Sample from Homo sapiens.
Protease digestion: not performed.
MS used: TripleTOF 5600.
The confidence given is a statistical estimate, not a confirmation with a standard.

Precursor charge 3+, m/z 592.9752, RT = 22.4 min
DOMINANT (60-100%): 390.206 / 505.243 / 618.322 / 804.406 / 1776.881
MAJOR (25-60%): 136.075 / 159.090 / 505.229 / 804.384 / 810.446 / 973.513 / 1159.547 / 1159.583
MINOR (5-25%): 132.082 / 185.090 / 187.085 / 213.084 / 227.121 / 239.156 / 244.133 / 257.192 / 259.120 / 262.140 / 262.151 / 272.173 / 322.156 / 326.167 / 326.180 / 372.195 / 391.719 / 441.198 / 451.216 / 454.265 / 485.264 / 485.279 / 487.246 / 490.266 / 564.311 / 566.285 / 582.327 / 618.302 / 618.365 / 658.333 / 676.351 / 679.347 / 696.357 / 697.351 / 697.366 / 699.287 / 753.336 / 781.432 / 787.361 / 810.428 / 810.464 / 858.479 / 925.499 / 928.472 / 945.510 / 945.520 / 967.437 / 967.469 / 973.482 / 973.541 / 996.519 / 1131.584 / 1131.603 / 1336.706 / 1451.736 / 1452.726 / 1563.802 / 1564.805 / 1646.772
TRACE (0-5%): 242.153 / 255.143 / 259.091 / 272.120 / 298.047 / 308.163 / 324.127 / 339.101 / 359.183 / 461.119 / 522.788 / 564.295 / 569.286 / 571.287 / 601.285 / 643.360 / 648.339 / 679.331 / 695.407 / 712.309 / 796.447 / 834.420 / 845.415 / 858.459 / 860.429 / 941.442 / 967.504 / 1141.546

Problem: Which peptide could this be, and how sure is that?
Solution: DPLDKQLYWIDSRQ (almost certain, 99%)

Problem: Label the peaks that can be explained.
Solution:
* 136.075 = Imm-Y
* 159.090 = Imm-W
* 185.090 = a2
* 213.084 = b2
* 242.153 = int(QL)
* 244.133 = int(DK)
* 308.163 = b3-H2O
* 326.167 = b3
* 372.195 = y3-H2O
* 390.206 = y3
* 441.198 = b4
* 454.265 = int(PLDK)
* 485.279 = int(LDKQ)
* 487.246 = b8 2+
* 505.243 = y4
* 569.286 = b5
* 571.287 = b9-H2O 2+
* 582.327 = int(PLDKQ)
* 601.285 = y5-NH3
* 618.322 = y5
* 679.347 = b6-H2O
* 695.407 = int(PLDKQL)
* 697.351 = b6
* 787.361 = y6-NH3
* 804.406 = y6
* 810.428 = b7
* 945.510 = a8
* 967.469 = y7
* 973.513 = b8
* 1131.584 = a9
* 1141.546 = b9-H2O
* 1159.583 = b9
* 1336.706 = y10
* 1451.736 = y11
* 1452.726 = y11 M+1
* 1564.805 = y12
* 1776.881 = prec